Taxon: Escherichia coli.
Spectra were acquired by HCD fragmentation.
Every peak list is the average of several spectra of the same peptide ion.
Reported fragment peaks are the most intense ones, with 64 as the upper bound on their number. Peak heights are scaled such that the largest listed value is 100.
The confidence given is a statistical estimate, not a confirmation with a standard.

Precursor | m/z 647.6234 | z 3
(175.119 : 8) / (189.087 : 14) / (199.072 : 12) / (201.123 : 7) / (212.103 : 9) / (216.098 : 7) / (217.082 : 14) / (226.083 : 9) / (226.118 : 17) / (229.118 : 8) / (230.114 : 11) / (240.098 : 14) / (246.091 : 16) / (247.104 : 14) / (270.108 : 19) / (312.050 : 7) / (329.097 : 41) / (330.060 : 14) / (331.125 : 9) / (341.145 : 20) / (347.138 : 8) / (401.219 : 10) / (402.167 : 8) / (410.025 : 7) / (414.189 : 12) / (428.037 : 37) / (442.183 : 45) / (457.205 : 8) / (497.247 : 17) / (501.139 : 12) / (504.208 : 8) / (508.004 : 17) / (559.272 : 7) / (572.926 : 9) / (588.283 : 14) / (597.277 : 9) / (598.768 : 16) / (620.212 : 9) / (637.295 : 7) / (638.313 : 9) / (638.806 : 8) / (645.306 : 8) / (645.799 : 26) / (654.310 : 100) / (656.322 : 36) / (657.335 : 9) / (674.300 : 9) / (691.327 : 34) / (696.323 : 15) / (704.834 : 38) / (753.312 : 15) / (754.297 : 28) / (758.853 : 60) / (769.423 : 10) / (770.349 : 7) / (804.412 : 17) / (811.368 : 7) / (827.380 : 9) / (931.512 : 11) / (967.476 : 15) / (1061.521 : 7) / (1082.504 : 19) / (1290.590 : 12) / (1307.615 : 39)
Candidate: ASENMTPQDYIGHHLNN
How sure: very strong
Mods: none
Calculated mass: 1939.8483 Da
Explained intensity: 43%
Source protein: ATP synthase subunit a (atpB, P0AB98)
Protein positions: 2-18
Organism: Escherichia coli
Fragment matches: y11^2 654.310, y11 1307.615, y12^2 704.834, y6 691.327, y11-NH3^2 645.799, internal PQD 341.145, y9 1082.504, b3-H2O 270.108, y7 804.412, y4 497.247, y8 967.476, y12-NH3^2 696.323, y2 247.104, y11-NH3 1290.590, y10-NH3^2 597.277, y14^2 827.380, internal SEN 331.125, y6-NH3 674.300, internal NMT 347.138, y11-H2O^2 645.306, b4 402.167, internal PQDY 504.208, y13^2 770.349